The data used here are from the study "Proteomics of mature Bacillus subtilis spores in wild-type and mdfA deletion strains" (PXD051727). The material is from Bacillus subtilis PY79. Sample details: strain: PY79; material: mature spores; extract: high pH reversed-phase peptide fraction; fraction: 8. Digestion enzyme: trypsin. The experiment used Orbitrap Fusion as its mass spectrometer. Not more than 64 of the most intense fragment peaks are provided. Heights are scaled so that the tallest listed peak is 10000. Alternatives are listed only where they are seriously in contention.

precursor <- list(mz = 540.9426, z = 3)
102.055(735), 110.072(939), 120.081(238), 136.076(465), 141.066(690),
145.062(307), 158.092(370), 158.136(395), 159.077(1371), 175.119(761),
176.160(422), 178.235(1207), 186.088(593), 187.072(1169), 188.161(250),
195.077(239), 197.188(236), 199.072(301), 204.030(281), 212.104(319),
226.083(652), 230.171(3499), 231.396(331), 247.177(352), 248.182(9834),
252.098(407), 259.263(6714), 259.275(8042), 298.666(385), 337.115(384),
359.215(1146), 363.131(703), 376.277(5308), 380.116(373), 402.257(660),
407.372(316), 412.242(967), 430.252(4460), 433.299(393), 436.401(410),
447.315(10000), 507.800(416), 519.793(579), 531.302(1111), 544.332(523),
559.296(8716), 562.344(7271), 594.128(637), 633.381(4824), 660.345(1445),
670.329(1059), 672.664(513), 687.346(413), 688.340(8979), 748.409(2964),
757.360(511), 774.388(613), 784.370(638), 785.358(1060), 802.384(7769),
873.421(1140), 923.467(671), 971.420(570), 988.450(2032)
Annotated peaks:
m/z 376.277: y1+ +K[TMT6plex]
m/z 447.315: y2+ +A
m/z 562.344: y3+ +D
m/z 633.381: y4+ +A
m/z 748.409: y5+ +D
m/z 359.215: b1+ +[TMT6plex]-E
m/z 430.252: b2+ +A
m/z 559.296: b3+ +E
m/z 688.340: b4+ +E
m/z 802.384: b5+ +N
m/z 873.421: b6+ +A
m/z 988.450: b7+ +D
m/z 544.332: y3-H2O+
m/z 412.242: b2-H2O+
m/z 670.329: b4-H2O+
m/z 784.370: b5-H2O+
m/z 785.358: b5-NH3+
m/z 971.420: b7-NH3+
m/z 402.257: a2+
m/z 531.302: a3+
m/z 660.345: a4+
m/z 774.388: a5+
m/z 158.092: internal NA-CO
m/z 159.077: internal AD-CO
m/z 186.088: internal NA
m/z 187.072: internal AD
m/z 102.055: Imm-E
m/z 230.171: cleaved tag
Leading candidate: [TMT6plex]-EAEENADADAK[TMT6plex]
P(correct): 0.99
Lower-ranked matches: none found
Elemental formula: C61[13C]8H111N15[15N]2O27
Theoretical neutral mass: 1619.8044 Da
Mass error: +0.9 ppm
Share of listed intensity explained: 67%
Backbone bonds with an ion: 10 of 10
Protein: Chaperone protein DnaK (dnaK, P17820)
Protein's organism: Bacillus subtilis